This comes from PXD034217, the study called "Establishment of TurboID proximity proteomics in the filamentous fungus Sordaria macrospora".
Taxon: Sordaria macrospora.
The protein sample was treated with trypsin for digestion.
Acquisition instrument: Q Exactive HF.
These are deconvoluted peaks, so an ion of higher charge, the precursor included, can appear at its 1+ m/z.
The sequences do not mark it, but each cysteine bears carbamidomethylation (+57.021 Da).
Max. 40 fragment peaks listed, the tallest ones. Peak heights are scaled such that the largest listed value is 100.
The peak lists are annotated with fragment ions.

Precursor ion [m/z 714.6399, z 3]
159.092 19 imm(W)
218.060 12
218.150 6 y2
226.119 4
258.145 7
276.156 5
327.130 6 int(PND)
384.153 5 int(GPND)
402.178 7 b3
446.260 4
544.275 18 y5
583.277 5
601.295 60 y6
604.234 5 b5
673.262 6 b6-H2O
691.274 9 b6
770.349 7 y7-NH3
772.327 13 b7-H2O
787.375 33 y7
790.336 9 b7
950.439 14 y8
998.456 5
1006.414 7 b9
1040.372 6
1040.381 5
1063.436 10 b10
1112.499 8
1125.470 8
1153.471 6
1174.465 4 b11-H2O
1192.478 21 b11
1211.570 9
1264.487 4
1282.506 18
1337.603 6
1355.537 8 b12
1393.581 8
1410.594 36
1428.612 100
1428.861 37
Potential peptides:
1. TYHSDSVTDGEYWGPNDAK | 99%
PTMs: none; Molecular formula: C93H128N24O35; Mass error: +0.2 ppm; Neutral mass: 2140.898 Da